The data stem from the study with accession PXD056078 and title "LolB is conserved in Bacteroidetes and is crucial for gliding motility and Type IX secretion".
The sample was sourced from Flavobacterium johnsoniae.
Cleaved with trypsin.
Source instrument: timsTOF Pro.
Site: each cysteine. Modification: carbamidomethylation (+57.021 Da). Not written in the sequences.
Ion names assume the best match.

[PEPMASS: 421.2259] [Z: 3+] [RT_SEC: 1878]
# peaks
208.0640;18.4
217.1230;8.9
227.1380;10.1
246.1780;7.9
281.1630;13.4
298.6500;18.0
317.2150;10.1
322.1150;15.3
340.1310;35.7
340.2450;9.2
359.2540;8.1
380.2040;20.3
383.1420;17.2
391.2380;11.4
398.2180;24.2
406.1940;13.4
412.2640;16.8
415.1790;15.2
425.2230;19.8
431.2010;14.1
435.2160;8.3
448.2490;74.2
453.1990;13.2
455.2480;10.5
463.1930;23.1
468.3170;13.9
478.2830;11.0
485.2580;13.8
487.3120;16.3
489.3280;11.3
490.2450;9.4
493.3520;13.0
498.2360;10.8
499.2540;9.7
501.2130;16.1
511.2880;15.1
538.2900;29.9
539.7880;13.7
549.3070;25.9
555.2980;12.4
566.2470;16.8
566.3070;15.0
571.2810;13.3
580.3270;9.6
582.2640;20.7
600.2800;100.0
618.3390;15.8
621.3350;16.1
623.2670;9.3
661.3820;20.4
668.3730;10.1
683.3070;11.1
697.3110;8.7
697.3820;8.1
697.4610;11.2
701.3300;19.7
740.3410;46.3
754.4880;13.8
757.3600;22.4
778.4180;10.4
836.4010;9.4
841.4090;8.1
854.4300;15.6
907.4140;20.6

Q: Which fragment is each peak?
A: [(391.2380, "y3 +FPK"), (448.2490, "y4 +G"), (549.3070, "y5 +T"), (398.2180, "b3 +FIH"), (485.2580, "b4 +S"), (600.2800, "b5 +D"), (227.1380, "y2-NH3"), (380.2040, "b3-H2O"), (582.2640, "b5-H2O")]

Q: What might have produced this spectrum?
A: FIHSDLTGFPK (confident)

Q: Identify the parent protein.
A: Fe-S oxidoreductase-like protein (Fjoh_4583, A5FB45), residues 140 to 150.

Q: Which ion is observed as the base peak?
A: At m/z 600.2800: b5, corresponding to the first 5 residues (FIHSD), charge 1+.

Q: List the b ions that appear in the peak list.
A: b3, b4 and b5.